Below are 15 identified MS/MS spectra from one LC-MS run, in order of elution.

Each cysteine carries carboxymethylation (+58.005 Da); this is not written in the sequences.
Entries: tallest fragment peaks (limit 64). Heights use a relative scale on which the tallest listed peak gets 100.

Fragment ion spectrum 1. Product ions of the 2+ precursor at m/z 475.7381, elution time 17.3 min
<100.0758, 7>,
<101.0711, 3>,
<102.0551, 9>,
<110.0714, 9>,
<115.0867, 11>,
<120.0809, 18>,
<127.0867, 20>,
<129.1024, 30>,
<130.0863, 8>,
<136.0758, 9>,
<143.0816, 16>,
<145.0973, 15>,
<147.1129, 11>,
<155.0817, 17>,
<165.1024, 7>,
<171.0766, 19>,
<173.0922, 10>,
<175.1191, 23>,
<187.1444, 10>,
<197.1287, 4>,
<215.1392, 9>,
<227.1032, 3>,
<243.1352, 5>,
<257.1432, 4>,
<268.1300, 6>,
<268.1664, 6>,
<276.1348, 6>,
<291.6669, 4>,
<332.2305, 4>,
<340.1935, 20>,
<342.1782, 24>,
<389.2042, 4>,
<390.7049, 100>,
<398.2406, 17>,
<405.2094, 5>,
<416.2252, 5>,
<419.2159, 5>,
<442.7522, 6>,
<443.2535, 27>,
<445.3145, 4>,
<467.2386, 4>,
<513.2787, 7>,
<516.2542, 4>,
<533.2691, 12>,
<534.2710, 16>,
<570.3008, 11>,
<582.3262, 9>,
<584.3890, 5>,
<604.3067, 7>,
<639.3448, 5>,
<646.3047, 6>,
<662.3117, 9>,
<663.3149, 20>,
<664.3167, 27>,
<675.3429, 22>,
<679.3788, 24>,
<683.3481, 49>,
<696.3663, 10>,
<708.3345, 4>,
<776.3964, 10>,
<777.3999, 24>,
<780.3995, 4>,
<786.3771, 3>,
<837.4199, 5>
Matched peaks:
- 101.0711: immonium Q
- 120.0809: immonium F
- 175.1191: y1
- 276.1348: b2
- 416.2252: y4
- 604.3067: y6
- 675.3429: y7
- 786.3771: y8-NH3
Leading candidate: FQATSSGPR
Confidence in the match: 90%

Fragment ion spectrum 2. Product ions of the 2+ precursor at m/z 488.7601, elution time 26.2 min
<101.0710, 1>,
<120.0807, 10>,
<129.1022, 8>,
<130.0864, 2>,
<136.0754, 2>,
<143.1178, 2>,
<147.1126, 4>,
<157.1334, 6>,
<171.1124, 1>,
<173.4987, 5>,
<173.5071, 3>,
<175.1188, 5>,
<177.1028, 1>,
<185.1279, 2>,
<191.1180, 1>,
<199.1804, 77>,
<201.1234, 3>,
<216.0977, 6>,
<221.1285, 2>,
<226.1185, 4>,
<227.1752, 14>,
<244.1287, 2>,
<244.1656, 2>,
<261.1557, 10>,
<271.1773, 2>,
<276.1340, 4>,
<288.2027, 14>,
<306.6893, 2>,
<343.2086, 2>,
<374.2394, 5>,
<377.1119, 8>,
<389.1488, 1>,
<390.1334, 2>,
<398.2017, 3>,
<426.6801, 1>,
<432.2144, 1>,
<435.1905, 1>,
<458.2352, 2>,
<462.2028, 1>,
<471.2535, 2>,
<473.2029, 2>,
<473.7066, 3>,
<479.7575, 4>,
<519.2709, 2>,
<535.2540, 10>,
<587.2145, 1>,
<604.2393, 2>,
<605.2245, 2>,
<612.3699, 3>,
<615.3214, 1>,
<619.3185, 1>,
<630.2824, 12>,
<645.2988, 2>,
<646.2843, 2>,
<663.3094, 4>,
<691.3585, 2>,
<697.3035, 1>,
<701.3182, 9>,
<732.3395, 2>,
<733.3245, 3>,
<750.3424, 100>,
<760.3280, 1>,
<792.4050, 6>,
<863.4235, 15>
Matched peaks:
- 101.0710: immonium Q
- 129.1022: y1-H2O
- 130.0864: y1-NH3
- 147.1126: y1
- 199.1804: a2
- 201.1234: int IS
- 216.0977: int SQ
- 227.1752: b2
- 244.1287: y2-NH3
- 261.1557: y2
- 374.2394: y3
- 377.1119: int SQC
- 389.1488: int CLN
- 432.2144: y7++
- 479.7575: p-H2O++
- 535.2540: y4
- 646.2843: y5-NH3
- 663.3094: y5
- 732.3395: y6-H2O
- 733.3245: y6-NH3
- 750.3424: y6
- 863.4235: y7
Leading candidate: IISQCLNK
Confidence in the match: 99%

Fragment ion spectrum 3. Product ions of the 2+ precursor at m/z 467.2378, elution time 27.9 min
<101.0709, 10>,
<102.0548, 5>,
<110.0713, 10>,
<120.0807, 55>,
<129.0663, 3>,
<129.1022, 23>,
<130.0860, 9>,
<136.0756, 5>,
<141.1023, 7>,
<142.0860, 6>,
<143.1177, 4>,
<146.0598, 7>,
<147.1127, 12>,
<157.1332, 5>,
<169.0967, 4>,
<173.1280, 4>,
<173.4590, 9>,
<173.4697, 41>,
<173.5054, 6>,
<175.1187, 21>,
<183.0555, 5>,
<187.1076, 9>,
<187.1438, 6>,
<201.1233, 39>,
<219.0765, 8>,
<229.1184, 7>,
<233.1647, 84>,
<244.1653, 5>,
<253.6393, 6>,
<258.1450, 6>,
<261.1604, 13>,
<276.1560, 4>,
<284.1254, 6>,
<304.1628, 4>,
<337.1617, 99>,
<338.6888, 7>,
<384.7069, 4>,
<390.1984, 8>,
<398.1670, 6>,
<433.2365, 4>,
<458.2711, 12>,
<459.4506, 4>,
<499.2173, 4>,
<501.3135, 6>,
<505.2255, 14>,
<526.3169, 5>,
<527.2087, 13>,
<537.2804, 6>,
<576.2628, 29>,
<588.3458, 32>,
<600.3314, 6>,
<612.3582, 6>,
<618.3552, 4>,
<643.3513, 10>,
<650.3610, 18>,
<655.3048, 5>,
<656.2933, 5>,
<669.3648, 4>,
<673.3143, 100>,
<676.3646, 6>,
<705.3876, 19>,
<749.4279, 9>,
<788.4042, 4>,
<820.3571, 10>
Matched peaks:
- 102.0548: immonium E
- 120.0807: immonium F
- 129.1022: y1-H2O
- 130.0860: y1-NH3
- 141.1023: int PA-CO
- 147.1127: y1
- 169.0967: int PA
- 233.1647: a2
- 258.1450: y2-H2O
- 261.1604: b2
- 276.1560: y2
- 284.1254: int PAD
- 337.1617: y6++
- 390.1984: y3
- 398.1670: int PADN
- 505.2255: y4
- 527.2087: int PADNE
- 576.2628: y5
- 655.3048: y6-H2O
- 656.2933: y6-NH3
- 673.3143: y6
Leading candidate: LFPADNEK
Confidence in the match: 99%

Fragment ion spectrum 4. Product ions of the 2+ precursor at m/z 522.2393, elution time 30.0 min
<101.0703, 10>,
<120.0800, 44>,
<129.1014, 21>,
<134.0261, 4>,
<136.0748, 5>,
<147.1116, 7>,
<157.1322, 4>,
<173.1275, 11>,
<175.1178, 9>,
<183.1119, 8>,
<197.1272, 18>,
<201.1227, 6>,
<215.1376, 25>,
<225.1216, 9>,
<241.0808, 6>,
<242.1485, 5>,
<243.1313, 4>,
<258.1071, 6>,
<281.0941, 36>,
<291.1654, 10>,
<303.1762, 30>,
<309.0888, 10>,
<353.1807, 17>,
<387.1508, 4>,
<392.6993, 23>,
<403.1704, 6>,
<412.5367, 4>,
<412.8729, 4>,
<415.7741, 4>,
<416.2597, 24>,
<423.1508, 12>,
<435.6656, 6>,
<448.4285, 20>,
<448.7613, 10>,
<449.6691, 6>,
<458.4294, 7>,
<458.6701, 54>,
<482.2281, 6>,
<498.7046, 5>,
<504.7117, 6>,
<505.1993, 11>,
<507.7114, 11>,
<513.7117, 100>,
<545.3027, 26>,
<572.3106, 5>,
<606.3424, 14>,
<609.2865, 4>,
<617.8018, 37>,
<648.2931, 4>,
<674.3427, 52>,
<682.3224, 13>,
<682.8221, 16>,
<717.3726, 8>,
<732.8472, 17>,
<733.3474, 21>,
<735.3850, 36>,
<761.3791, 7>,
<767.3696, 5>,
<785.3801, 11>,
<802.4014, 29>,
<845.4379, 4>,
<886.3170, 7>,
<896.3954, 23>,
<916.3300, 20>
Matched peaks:
- 120.0800: immonium F
- 129.1014: y1-H2O
- 147.1116: y1
- 281.0941: a2
- 291.1654: y3
- 309.0888: b2
- 606.3424: y6
- 717.3726: y7-H2O
- 735.3850: y7
- 896.3954: y8
Leading candidate: FCETTIGSK
Confidence in the match: 99%
Probable second peptide in the scan: ELQEELGAR (2+), giving y1 175.1178, b2 243.1313, y3 303.1762, y4 416.2597, y5 545.3027, y6 674.3427, y7 802.4014

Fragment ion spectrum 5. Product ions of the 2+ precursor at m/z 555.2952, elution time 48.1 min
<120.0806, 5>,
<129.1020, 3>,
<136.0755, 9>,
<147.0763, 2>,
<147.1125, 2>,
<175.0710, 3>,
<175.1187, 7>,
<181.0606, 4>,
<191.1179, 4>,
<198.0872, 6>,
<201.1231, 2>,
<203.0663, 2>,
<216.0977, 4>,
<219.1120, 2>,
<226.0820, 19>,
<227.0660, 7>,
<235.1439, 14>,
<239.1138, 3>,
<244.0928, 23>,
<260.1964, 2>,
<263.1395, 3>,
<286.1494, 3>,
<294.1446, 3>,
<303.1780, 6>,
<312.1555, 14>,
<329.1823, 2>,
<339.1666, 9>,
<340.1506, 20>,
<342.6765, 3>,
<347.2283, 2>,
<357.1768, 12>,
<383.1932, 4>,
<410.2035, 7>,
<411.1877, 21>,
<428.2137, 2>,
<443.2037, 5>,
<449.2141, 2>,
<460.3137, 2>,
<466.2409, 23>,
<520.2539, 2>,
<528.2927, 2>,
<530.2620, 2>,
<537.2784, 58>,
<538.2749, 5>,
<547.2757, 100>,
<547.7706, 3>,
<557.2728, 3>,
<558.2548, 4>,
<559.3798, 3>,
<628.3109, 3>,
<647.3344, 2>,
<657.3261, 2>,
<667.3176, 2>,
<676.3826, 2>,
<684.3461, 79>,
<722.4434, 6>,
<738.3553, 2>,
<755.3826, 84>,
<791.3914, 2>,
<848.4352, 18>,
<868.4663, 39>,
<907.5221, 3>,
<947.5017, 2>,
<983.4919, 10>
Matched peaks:
- 129.1020: y1-H2O
- 136.0755: immonium Y
- 147.1125: y1
- 175.0710: a2
- 203.0663: b2
- 347.2283: y3
- 460.3137: y4
- 559.3798: y5
- 722.4434: y6
- 907.5221: y8
Leading candidate: DSGQYVLTVK
Confidence in the match: 90%
Probable second peptide in the scan: QDIAFAYQR (2+), giving y1 175.1187, b2 244.0928, y2 303.1780, b3 357.1768, b4 428.2137, y3 466.2409, y4 537.2784, y5 684.3461, y6 755.3826, y7 868.4663, y8 983.4919

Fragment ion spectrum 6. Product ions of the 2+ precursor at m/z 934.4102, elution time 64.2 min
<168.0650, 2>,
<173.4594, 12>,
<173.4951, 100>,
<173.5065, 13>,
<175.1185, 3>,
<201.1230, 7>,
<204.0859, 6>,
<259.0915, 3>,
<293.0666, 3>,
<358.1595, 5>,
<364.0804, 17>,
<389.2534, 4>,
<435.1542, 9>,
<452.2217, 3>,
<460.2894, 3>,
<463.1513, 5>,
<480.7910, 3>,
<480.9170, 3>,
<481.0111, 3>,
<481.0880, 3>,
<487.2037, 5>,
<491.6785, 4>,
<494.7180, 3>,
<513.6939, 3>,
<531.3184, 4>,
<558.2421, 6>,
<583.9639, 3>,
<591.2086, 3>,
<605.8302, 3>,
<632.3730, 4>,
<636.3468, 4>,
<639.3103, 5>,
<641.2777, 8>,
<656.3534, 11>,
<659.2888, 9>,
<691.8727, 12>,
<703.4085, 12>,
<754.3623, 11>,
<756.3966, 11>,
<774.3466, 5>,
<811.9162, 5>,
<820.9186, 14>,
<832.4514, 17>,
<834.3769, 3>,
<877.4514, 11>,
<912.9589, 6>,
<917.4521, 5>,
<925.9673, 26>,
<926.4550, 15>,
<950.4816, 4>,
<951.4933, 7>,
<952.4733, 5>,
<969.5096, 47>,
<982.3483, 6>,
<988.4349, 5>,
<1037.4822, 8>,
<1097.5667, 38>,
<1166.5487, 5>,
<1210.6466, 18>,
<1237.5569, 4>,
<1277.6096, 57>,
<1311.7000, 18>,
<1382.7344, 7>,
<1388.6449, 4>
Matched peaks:
- 175.1185: y1
- 364.0804: b3
- 435.1542: a4
- 452.2217: y3
- 463.1513: b4
- 591.2086: b5
- 636.3468: y5
- 639.3103: y11++
- 951.4933: y8
- 1277.6096: y11
- 1388.6449: y12-NH3
Leading candidate: SCDVQPNDTVDALYNR
Confidence in the match: 90%

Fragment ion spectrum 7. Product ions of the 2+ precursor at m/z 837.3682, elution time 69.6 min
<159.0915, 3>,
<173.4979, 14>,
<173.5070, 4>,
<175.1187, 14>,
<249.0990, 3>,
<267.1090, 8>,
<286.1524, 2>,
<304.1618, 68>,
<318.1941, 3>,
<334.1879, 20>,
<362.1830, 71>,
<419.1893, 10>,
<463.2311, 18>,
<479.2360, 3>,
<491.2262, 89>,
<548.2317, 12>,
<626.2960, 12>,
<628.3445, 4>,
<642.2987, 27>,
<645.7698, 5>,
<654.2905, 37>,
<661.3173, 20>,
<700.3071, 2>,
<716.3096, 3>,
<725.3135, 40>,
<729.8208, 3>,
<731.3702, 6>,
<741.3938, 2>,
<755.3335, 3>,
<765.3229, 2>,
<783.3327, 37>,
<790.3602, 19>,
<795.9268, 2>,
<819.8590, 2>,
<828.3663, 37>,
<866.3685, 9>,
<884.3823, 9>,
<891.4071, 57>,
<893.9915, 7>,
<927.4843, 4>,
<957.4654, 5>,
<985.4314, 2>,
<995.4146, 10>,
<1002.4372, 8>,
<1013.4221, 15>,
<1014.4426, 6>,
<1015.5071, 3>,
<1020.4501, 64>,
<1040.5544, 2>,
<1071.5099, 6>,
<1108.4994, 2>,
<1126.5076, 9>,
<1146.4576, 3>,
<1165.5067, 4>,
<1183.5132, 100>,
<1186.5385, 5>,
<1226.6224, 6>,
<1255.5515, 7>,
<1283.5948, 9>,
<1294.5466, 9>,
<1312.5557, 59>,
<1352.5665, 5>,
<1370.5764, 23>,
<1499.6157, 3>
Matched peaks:
- 175.1187: y1
- 249.0990: int HE-H2O
- 267.1090: int HE
- 286.1524: y2-H2O
- 304.1618: y2
- 334.1879: a3
- 362.1830: b3
- 419.1893: y3
- 463.2311: a4
- 491.2262: b4
- 548.2317: y4
- 626.2960: a5
- 654.2905: b5
- 661.3173: y5
- 716.3096: y11-H2O++
- 725.3135: y11++
- 755.3335: a6
- 765.3229: b6-H2O
- 783.3327: b6
- 790.3602: y6
- 828.3663: p-H2O++
- 866.3685: b7-H2O
- 884.3823: b7
- 891.4071: y7
- 985.4314: a8
- 995.4146: b8-H2O
- 1002.4372: y8-H2O
- 1013.4221: b8
- 1020.4501: y8
- 1108.4994: b9-H2O
- 1126.5076: b9
- 1165.5067: y9-H2O
- 1183.5132: y9
- 1255.5515: b10
- 1294.5466: y10-H2O
- 1312.5557: y10
- 1352.5665: b11-H2O
- 1370.5764: b11
- 1499.6157: b12
Leading candidate: (pyro)-QLHEYETELEDER
Confidence in the match: 99%

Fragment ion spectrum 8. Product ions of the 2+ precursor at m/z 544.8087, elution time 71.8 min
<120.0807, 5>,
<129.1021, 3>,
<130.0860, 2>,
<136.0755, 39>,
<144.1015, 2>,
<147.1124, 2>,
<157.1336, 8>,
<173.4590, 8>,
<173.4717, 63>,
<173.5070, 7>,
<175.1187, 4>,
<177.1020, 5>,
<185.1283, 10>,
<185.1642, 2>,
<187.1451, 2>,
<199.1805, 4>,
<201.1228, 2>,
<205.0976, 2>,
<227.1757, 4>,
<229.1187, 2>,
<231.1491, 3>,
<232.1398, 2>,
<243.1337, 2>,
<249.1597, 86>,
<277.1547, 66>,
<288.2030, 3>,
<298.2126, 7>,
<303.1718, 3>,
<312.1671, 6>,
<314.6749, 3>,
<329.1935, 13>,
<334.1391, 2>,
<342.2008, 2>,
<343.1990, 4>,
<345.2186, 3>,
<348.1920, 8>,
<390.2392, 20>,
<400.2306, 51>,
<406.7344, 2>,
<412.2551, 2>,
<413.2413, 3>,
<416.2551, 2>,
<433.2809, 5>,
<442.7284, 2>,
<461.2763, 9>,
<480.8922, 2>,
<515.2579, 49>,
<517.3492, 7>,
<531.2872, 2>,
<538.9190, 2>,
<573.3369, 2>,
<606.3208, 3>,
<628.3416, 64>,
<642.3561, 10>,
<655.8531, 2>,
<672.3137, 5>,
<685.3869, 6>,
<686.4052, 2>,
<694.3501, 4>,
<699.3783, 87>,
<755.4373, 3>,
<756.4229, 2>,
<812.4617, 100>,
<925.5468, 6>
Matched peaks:
- 136.0755: immonium Y
- 157.1336: int LA-CO
- 175.1187: y1
- 185.1283: int LA
- 199.1805: int LL-CO
- 201.1228: int LD-CO
- 227.1757: int LL
- 229.1187: int LD
- 232.1398: y2
- 249.1597: a2
- 277.1547: b2
- 298.2126: int LLA
- 312.1671: y3-NH3
- 314.6749: y6++
- 329.1935: y3
- 390.2392: b3
- 400.2306: y4
- 406.7344: y8++
- 413.2413: int LALD
- 433.2809: a4
- 461.2763: b4
- 515.2579: y5
- 628.3416: y6
- 699.3783: y7
- 812.4617: y8
- 925.5468: y9
Leading candidate: YLLALDAPGR
Confidence in the match: 99%

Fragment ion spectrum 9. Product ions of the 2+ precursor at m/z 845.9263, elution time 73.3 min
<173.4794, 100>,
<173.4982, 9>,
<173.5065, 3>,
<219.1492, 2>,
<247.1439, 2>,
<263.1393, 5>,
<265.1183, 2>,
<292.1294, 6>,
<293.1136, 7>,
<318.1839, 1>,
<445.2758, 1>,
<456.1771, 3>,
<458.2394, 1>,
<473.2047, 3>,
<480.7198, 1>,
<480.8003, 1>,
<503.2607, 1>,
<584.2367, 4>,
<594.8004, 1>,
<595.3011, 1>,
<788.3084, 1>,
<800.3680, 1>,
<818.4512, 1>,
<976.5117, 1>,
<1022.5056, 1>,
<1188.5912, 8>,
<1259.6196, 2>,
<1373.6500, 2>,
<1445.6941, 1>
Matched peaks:
- 219.1492: a2
- 247.1439: b2
- 318.1839: b3
- 445.2758: y4
- 503.2607: b5
- 594.8004: y11++
- 595.3011: y11++ 13C
- 818.4512: y7
- 976.5117: y9
- 1188.5912: y11
- 1259.6196: y12
Leading candidate: VFANAPDSACVIGLQK
Confidence in the match: 90%

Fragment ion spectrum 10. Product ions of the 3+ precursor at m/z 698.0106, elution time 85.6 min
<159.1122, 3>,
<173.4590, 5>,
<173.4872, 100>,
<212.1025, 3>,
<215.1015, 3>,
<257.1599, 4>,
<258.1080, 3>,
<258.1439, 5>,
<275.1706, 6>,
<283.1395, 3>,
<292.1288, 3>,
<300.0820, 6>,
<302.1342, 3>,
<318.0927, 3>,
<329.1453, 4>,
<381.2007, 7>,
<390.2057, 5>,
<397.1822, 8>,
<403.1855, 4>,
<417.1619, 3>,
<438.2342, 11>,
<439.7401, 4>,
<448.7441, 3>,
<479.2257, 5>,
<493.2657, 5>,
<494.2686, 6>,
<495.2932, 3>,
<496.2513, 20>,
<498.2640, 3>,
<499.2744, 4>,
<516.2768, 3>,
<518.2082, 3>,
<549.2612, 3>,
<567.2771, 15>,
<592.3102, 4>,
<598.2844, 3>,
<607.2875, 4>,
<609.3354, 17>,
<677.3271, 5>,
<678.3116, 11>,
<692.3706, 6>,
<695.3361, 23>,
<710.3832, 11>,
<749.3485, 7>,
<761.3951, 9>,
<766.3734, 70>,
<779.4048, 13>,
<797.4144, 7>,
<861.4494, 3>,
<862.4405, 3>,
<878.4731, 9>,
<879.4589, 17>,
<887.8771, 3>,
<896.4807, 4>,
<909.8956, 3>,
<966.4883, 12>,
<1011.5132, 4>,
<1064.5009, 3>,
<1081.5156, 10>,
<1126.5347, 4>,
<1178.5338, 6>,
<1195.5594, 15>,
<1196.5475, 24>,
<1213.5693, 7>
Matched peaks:
- 212.1025: b2
- 215.1015: int VD
- 257.1599: y2-H2O
- 258.1080: int QE
- 258.1439: y2-NH3
- 275.1706: y2
- 283.1395: int PNA
- 292.1288: int YQ
- 300.0820: int DDS-H2O
- 302.1342: int SVD
- 318.0927: int DDS
- 329.1453: int AQE
- 397.1822: b4
- 403.1855: int TSVD
- 417.1619: int SVDD
- 438.2342: y3
- 479.2257: b5-NH3
- 495.2932: int PNAVL
- 496.2513: b5
- 549.2612: y4-H2O
- 567.2771: y4
- 592.3102: b6-NH3
- 609.3354: b6
- 677.3271: y5-H2O
- 678.3116: y5-NH3
- 692.3706: b7-H2O
- 695.3361: y5
- 710.3832: b7
- 749.3485: y6-NH3
- 766.3734: y6
- 779.4048: b8-H2O
- 797.4144: b8
- 861.4494: y7-H2O
- 878.4731: b9-H2O
- 879.4589: y7
- 896.4807: b9
- 966.4883: y8
- 1011.5132: b10
- 1081.5156: y9
- 1126.5347: b11
- 1178.5338: y10-H2O
- 1195.5594: b12-H2O
- 1196.5475: y10
- 1213.5693: b12
Leading candidate: NPNAVLTSVDDSLAQEYQK
Confidence in the match: 95%

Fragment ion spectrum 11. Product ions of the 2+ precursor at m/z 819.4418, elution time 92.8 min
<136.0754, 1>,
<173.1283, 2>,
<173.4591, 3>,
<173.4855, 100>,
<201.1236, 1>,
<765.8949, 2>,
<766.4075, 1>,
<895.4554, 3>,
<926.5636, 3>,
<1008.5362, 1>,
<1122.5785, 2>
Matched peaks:
- 173.1283: a2
- 201.1236: b2
- 766.4075: y7
- 895.4554: y8
- 1008.5362: y9
- 1122.5785: y10
Leading candidate: SITTLNIESNFITGK
Confidence in the match: 90%

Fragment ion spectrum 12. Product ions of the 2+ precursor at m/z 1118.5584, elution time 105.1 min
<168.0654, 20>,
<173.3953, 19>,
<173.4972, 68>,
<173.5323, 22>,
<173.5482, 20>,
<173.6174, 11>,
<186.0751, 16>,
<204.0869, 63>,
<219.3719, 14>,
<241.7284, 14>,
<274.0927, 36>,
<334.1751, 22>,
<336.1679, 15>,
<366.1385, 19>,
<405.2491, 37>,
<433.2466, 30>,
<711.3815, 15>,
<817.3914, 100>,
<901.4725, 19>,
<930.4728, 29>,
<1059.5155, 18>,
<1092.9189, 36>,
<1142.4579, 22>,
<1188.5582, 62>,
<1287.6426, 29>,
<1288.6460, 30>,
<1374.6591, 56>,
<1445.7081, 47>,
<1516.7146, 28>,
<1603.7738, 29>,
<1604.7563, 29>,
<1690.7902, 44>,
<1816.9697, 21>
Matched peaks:
- 334.1751: b3
- 405.2491: a4
- 433.2466: b4
- 817.3914: y7
- 930.4728: y8
- 1059.5155: y9
- 1188.5582: y10
- 1287.6426: y11
- 1288.6460: b13-H2O
- 1374.6591: y12
- 1445.7081: y13
- 1516.7146: y14
- 1603.7738: y15
- 1690.7902: y16
Leading candidate: LYGVISSAASVEELPAECLAR
Confidence in the match: 99%

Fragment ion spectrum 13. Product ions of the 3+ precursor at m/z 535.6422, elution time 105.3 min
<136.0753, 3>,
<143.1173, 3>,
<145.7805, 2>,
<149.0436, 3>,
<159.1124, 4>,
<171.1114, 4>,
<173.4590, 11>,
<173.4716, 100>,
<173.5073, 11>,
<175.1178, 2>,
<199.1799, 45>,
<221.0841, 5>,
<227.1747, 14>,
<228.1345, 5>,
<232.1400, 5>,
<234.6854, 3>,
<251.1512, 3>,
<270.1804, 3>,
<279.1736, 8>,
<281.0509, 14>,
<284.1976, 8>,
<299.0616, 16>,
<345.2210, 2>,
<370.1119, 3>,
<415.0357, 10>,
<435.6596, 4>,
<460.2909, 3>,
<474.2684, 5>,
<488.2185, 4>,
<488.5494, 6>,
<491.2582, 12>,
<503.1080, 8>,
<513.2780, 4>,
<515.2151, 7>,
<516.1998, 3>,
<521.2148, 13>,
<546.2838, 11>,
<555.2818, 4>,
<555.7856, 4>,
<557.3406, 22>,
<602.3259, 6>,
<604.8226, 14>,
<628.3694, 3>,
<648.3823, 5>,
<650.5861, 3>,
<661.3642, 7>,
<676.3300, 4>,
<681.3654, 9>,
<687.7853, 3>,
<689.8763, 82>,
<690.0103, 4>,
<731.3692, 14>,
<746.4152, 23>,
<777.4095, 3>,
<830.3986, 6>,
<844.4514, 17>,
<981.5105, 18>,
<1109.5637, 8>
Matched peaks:
- 143.1173: int LG-CO
- 171.1114: int LG
- 175.1178: y1
- 199.1799: a2
- 227.1747: b2
- 228.1345: int VQ
- 232.1400: y2
- 251.1512: int HL
- 270.1804: int GLV
- 284.1976: b3
- 345.2210: y3
- 474.2684: y4
- 491.2582: y8++
- 546.2838: y9-H2O++
- 555.2818: y9++
- 555.7856: y9++ 13C
- 602.3259: y5
- 604.8226: y10++
- 661.3642: y11++
- 681.3654: y12-NH3++
- 689.8763: y12++
- 731.3692: y6
- 746.4152: y13++
- 844.4514: y7
- 981.5105: y8
- 1109.5637: y9
Leading candidate: LLGLVQHLEQELGR
Confidence in the match: 99%

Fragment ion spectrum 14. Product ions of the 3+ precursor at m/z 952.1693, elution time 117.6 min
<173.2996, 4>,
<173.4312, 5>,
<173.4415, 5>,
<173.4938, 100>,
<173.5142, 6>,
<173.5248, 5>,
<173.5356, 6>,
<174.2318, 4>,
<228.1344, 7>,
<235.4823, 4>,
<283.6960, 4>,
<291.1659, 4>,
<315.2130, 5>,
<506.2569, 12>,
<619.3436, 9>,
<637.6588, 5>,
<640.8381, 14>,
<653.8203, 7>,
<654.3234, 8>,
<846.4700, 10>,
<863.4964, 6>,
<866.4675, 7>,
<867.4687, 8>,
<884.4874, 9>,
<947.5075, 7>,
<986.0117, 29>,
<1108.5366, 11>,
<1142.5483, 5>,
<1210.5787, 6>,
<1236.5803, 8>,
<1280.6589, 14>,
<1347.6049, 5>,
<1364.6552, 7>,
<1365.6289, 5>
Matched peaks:
- 228.1344: b2
- 291.1659: y3
- 506.2569: y5
- 619.3436: y6
- 846.4700: y8
- 866.4675: b9-H2O
- 867.4687: b9-NH3
- 884.4874: b9
- 947.5075: y9
- 986.0117: y18++
- 1108.5366: y10
- 1236.5803: y11
- 1347.6049: y12-NH3
- 1364.6552: y12
Leading candidate: VQLATSIGNPPVSLLQQCTNILSQGSK
Confidence in the match: 90%

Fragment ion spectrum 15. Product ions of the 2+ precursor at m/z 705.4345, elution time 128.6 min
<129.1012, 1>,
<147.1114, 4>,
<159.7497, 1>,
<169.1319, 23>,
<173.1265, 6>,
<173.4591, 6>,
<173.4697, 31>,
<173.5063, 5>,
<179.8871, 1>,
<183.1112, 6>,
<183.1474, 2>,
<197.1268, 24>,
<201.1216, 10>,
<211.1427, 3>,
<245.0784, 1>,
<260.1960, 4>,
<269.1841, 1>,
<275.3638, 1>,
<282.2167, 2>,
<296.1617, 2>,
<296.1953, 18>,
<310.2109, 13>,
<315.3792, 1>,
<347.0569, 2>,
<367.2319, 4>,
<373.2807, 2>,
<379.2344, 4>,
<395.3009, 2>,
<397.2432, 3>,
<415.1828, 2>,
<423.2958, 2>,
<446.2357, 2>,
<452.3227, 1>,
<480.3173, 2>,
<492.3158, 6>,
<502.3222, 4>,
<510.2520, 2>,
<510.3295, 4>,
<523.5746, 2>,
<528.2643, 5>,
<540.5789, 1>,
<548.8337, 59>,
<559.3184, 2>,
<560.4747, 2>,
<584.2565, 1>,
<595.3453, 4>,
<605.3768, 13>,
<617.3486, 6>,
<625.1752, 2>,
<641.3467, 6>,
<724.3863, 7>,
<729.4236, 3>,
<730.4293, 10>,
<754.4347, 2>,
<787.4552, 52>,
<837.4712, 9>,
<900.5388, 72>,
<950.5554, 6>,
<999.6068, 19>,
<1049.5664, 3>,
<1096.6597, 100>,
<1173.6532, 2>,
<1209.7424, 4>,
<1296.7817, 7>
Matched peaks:
- 129.1012: y1-H2O
- 147.1114: y1
- 169.1319: int PV-CO
- 173.1265: a2
- 183.1112: b2-H2O
- 183.1474: int LP-CO
- 197.1268: int PV
- 201.1216: b2
- 211.1427: int LP
- 245.0784: int DE
- 260.1960: y2
- 296.1953: b3-H2O
- 310.2109: int LPV
- 367.2319: int PVIG
- 373.2807: y3
- 397.2432: int SLPV
- 415.1828: int GLDE
- 423.2958: int LPVI
- 480.3173: int PVIGL
- 492.3158: b5-H2O
- 502.3222: y4
- 510.3295: b5
- 548.8337: y10++
- 595.3453: int PVIGLD
- 605.3768: y11++
- 617.3486: y5
- 730.4293: y6
- 787.4552: y7
- 900.5388: y8
- 999.6068: y9
- 1096.6597: y10
- 1209.7424: y11
- 1296.7817: y12
Leading candidate: ISLPVIGLDEILK
Confidence in the match: 99%

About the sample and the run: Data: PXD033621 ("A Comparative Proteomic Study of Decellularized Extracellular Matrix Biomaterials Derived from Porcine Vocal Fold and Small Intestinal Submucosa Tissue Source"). Derived from Sus scrofa. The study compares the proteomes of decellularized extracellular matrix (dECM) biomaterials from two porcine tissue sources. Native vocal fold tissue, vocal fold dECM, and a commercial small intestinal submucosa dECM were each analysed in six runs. Sample details: material: vocal fold; treatment: decellularized. The peptides come from proteins digested with trypsin. Instrument used: Orbitrap Fusion.